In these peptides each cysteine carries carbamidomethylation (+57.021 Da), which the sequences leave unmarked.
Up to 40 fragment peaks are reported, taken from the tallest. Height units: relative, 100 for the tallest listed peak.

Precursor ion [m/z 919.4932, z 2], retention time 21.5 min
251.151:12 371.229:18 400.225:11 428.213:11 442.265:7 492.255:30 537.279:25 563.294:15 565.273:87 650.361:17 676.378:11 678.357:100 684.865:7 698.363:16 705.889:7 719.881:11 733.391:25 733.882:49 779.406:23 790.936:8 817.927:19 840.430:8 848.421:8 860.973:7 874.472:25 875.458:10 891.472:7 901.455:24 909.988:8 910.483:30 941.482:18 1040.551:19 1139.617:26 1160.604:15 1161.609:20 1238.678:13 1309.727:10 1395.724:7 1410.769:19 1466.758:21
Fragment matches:
| m/z | ion |
|---|---|
| 371.23 | internal TAVV |
| 428.21 | b4 |
| 705.89 | y13++ |
| 790.94 | y15++ |
| 840.43 | y7 |
| 910.48 | parent-H2O++ |
| 941.48 | y8 |
| 1040.55 | y9 |
| 1139.62 | y10 |
| 1238.68 | y11 |
| 1309.73 | y12 |
| 1410.77 | y13 |
Proposed sequence: EQGITAVVVTHNETLAR, firm
Formula: C78H132N24O27 | Calculated mass: 1836.9694 Da | Explained intensity: 23% | Bond coverage: 8 of 16 | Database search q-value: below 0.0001 | Source protein: Lipoprotein-releasing system ATP-binding protein LolD (lolD, Q1D382) | Taxon: Myxococcus xanthus | Stretches of unproven order: E1-Q2, G3-I4, H11-R17

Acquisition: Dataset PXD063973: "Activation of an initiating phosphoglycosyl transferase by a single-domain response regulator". The specimen is from Myxococcus xanthus DK 1622. Recorded for this sample: strain: DK1622 background; material: cells. enzyme=trypsin. MS2 spectra: HCD, acquired on Orbitrap Exploris 480.